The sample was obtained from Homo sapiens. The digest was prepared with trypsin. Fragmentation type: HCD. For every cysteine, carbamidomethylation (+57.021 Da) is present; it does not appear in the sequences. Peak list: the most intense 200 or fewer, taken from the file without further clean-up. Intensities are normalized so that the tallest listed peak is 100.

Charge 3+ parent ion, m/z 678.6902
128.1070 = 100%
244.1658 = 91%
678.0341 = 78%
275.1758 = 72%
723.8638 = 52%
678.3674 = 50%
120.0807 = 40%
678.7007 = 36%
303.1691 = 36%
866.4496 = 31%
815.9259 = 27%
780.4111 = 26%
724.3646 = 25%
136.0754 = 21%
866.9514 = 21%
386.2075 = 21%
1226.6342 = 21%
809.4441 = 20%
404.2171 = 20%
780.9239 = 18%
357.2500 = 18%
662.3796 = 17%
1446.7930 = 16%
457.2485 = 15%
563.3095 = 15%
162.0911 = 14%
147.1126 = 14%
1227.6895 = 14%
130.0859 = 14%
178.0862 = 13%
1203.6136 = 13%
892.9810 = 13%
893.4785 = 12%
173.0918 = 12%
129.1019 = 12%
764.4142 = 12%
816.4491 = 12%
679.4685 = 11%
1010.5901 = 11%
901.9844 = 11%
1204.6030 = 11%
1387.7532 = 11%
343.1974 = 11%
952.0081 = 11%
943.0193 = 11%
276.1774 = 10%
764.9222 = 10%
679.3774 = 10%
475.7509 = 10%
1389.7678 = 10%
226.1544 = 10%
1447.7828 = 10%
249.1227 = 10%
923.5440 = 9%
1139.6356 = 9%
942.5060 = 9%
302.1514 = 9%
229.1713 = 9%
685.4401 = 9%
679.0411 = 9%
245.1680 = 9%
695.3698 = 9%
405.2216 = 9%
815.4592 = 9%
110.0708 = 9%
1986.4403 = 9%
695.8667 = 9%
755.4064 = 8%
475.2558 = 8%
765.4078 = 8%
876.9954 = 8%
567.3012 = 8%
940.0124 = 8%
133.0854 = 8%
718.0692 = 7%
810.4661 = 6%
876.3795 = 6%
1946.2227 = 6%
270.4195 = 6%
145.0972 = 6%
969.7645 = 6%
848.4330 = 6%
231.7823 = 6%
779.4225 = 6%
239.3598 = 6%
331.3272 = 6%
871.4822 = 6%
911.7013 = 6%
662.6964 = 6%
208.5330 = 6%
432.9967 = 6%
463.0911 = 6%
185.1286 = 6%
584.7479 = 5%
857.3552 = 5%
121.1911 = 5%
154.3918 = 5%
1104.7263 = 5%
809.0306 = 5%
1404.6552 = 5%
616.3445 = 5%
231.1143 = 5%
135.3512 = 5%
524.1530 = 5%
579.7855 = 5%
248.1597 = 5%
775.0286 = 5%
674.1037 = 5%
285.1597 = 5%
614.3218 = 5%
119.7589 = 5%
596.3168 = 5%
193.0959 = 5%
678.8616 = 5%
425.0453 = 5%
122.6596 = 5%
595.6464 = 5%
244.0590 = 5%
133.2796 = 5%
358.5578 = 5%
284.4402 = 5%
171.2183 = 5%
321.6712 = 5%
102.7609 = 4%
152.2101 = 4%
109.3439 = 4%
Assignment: [Acetyl]-LFTAIGYSESTHNLTLPK - 99%
Modifications: acetylation on the N-terminus
Chemical formula: C93H144N22O29
Neutral mass: 2033.049 Da
What each peak is: [(128.11, "a1"), (244.17, "y2"), (275.18, "a2"), (723.86, "y13^2+"), (120.08, "imm. F"), (303.17, "b2"), (866.45, "y16^2+"), (815.93, "y15^2+"), (780.41, "y14^2+"), (724.36, "y13^2+ M+1"), (136.08, "imm. Y"), (866.95, "y16^2+ M+1"), (386.21, "b3-18"), (1226.63, "y11"), (404.22, "b3"), (357.25, "y3"), (457.25, "b4-18"), (147.11, "y1"), (130.09, "y1-17"), (173.09, "int. TA"), (129.10, "y1-18"), (343.20, "int. TAIG"), (276.18, "a2 M+1"), (226.15, "y2-18"), (249.12, "int. FT"), (245.17, "y2 M+1"), (405.22, "b3 M+1"), (110.07, "imm. H"), (475.26, "b4"), (145.10, "int. TA-28"), (185.13, "int. AI"), (231.11, "int. FT-18"), (285.16, "b2-18")]